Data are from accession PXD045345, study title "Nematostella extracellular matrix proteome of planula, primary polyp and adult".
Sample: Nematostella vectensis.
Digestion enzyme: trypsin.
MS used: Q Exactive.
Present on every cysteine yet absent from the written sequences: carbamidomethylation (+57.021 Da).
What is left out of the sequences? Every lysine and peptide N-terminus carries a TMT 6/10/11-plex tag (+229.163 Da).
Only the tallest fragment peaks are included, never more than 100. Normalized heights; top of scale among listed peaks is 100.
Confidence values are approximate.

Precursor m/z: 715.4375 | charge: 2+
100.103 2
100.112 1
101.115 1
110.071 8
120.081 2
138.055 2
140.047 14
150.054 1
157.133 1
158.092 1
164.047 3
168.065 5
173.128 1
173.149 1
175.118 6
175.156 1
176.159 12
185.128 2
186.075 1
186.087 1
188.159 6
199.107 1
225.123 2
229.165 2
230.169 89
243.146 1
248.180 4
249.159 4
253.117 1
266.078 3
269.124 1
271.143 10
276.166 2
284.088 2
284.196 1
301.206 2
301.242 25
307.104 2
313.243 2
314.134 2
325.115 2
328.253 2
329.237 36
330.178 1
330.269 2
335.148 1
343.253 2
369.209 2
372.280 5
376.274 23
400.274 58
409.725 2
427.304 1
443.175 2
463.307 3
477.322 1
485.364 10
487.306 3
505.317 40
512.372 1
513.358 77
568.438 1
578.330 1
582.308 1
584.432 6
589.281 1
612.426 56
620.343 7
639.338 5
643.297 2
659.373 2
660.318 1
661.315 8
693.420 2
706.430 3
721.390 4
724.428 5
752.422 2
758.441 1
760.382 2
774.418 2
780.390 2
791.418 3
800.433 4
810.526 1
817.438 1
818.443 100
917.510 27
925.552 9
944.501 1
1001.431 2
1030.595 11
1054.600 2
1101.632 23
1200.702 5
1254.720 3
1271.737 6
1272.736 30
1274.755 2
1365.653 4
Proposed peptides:
#1 VAIVPTDEK (confidence 99%)
Molecular formula: C59[13C]8H114N12[15N]2O19 | Bond coverage: 8 of 8 | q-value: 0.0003 | Protein: Rho GDP-dissociation inhibitor 3 (NEMVEDRAFT_v1g170702, A7SHH6) | Protein positions: 70-78 | Species: Nematostella vectensis | Stretches of unproven order: none
Peak identities: 157.133 -> int. AI-CO, 185.128 -> int. AI, 199.107 -> int. PT, 230.169 -> tag ion, 284.196 -> int. AIV, 301.242 -> a1, 314.134 -> int. PTD, 329.237 -> b1, 372.280 -> a2, 376.274 -> y1, 400.274 -> b2, 409.725 -> y5^2+, 443.175 -> int. PTDE, 485.364 -> a3, 487.306 -> y2-H2O, 505.317 -> y2, 513.358 -> b3, 584.432 -> a4, 612.426 -> b4, 620.343 -> y3, 706.430 -> precursor-H2O^2+, 721.390 -> y4, 800.433 -> y5-H2O, 810.526 -> b6, 818.443 -> y5, 917.510 -> y6, 925.552 -> b7, 1030.595 -> y7, 1054.600 -> b8, 1101.632 -> y8